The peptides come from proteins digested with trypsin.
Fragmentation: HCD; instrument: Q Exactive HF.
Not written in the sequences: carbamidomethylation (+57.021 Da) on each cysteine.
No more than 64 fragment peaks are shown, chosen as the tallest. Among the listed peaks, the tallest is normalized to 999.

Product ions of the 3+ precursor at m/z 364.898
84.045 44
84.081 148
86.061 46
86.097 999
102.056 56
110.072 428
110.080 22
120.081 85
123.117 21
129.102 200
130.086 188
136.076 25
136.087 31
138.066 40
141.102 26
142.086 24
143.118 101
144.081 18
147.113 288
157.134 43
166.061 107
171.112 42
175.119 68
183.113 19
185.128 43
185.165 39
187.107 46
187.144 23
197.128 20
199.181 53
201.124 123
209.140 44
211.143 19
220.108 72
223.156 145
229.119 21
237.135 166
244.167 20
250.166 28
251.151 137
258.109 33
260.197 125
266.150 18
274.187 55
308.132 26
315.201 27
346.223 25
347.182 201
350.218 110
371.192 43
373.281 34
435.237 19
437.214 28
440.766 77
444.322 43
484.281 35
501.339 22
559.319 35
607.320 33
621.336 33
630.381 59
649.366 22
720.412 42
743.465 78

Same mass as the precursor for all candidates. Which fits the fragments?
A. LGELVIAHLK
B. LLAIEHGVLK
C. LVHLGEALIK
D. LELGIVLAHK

Option C.

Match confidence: very high
Fragment ions: immonium L/I 86.097 | immonium H 110.072 | y1 147.113 | y1-H2O 129.102 | y1-NH3 130.086 | int VH 237.135 | immonium K-NH3 84.081 | int HL-CO 223.156 | int HL 251.151 | y2 260.197 | b3 350.218 | int LG-CO 143.118 | y7 743.465 | y8^2+ 440.766 | y6 630.381 | immonium E 102.056 | immonium E-H2O 84.045 | int VH-CO 209.140 | int AL-CO 157.134 | y4 444.322 | int AL 185.128 | int LGEA 371.192 | int LG 171.112 | a2 185.165 | y3 373.281 | int GEA 258.109 | int HLGE 437.214 | y3^2+ 187.144 | b6 649.366